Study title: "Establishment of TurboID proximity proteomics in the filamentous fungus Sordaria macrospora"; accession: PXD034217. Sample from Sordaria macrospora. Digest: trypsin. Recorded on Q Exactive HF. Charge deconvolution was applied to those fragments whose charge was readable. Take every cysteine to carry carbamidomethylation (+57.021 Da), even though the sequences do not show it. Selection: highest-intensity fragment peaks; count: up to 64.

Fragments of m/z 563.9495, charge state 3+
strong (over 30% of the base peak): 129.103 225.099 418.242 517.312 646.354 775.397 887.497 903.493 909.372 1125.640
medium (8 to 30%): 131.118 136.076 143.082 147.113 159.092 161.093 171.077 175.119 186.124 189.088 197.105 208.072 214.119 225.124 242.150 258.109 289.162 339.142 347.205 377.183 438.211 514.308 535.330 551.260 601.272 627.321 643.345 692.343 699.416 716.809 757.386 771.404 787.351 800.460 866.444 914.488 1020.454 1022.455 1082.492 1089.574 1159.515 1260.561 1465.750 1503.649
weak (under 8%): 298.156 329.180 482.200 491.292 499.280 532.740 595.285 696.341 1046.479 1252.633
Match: SHNVYWKEEVAATR
Probability: 99%
Close rivals: none
Modifications: none; Molecular formula: C75H112N22O23; Calculated mass: 1688.8271 Da; Mass error: -0.2 ppm; Matched intensity: 42%; Bonds covered: 11 of 13; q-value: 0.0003; Protein match: Biotin carboxylase (SMACR_09567, A0A8S8ZG96); Species: Sordaria macrospora
Fragment ions:
m/z 136.08: imm(Y)
m/z 159.09: imm(W)
m/z 175.12: y(1)
m/z 197.11: a(2)
m/z 225.10: b(2)
m/z 242.15: internal VAA
m/z 339.14: b(3)
m/z 347.21: y(3)
m/z 377.18: internal NVY
m/z 418.24: y(4)
m/z 438.21: b(4)
m/z 517.31: y(5)
m/z 601.27: b(5)
m/z 646.35: y(6)
m/z 757.39: y(7)-H2O
m/z 775.40: y(7)
m/z 787.35: b(6)
m/z 903.49: y(8)
m/z 1089.57: y(9)
m/z 1252.63: y(10)
m/z 1465.75: y(12)